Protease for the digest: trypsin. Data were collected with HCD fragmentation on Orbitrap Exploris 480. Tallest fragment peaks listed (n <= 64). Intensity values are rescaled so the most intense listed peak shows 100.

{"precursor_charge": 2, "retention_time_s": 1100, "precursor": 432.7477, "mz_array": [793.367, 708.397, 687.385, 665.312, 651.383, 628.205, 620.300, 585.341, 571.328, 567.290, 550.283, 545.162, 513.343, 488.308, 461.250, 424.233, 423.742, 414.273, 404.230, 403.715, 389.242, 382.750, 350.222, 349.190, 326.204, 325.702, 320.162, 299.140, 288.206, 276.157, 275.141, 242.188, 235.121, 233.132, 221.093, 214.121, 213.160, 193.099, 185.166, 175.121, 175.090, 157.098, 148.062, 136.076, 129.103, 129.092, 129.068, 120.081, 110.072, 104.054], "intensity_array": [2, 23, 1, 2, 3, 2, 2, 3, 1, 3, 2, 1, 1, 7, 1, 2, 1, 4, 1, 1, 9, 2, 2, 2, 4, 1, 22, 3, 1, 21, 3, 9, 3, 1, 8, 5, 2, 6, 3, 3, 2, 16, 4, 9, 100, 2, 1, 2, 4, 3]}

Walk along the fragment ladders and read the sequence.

Given a precursor m/z of 432.7477 and a charge of 2+, the neutral mass equals 863.481 Da.

y series | from C-terminus | start H2O + H+ (19.018):
y1 148.062: +129.044 = E
y2 276.157: +128.095 = K
y3 389.242: +113.085 = L/I
y4 488.308: +99.066 = V
y5 651.383: +163.075 = Y
y6 708.397: +57.014 = G
Remainder from the last y ion to MH+: 156.09 = a gap that fits R, or G + V (order open)

For the b series, read from the N-terminus and start from a proton (1.007):
b 157.098: +156.091 = a gap that fits R, or G + V (order open)
b 214.121: +57.023 = G

So far the sequence reads (156.091 Da)GYVLKE, with masses in place of the unread parts. L is written for L/I.

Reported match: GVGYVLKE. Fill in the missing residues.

GV accounts for the 156.091 gap (calc. 156.090).
The peptide's calculated mass is 863.475 Da.

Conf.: firm, 99%
Marked peaks: a2 129.103, immonium Y 136.076, y1 148.062, b2 157.098, VL-CO internal 185.166, GY-CO internal 193.099, VL internal 213.160, b3 214.121, GY internal 221.093, LK internal 242.188, y2 276.157, VGY internal 320.162, y3 389.242, y7++ 404.230, p-H2O++ 423.742, p-NH3++ 424.233, y4 488.308, b6-H2O 571.328, y5 651.383, y6 708.397